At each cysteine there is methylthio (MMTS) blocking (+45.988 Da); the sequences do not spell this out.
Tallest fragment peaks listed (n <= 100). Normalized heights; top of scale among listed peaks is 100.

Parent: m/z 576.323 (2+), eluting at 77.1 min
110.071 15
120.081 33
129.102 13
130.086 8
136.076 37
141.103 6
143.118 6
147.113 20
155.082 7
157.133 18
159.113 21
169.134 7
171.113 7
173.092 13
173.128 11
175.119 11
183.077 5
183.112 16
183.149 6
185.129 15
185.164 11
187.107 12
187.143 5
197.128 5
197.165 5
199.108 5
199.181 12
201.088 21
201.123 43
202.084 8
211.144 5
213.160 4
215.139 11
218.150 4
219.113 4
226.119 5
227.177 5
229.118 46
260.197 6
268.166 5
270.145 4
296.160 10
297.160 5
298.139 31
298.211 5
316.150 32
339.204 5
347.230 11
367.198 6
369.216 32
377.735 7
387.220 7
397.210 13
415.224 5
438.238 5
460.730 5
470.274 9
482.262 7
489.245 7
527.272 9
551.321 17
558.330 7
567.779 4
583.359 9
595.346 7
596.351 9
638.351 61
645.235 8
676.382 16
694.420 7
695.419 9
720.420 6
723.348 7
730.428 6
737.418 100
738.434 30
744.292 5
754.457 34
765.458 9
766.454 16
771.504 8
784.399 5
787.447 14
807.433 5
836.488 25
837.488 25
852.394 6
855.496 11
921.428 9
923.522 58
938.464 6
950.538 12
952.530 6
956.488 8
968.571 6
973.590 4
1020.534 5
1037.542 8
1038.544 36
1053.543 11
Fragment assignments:
120.081: imm F
129.102: y1-18
130.086: y1-17
147.113: y1
159.113: internal-SV-28
187.107: internal-SV
201.123: a2
229.118: b2
260.197: y2
298.139: b3-18
316.150: b3
347.230: y3
369.216: y7(2+)
397.210: b4-18
551.321: y5
638.351: y6
737.418: y7
836.488: y8
837.488: y8 iso1
923.522: y9
1020.534: y10-18
1038.544: y10
Proposed sequence: LDSVVSGFSLK (99%)
Calculated mass: 1150.6234 Da
Explained intensity: 48%
Further peaks fit a co-eluting peptide: LSYGFLTPPR [z=2] - y1 175.119, y4 470.274, y5 583.359, y6 730.428, y7 787.447, y9 1037.542

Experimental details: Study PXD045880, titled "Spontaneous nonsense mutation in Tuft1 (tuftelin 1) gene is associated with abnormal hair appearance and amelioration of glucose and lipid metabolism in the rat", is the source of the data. Species of origin: Rattus norvegicus. Experimental condition: strain: BXH6 recombinant inbred; material: liver; genotype: wild type. The proteins underwent trypsin digestion. The mass spectrometer used was Orbitrap Exploris 480, with HCD as the fragmentation method.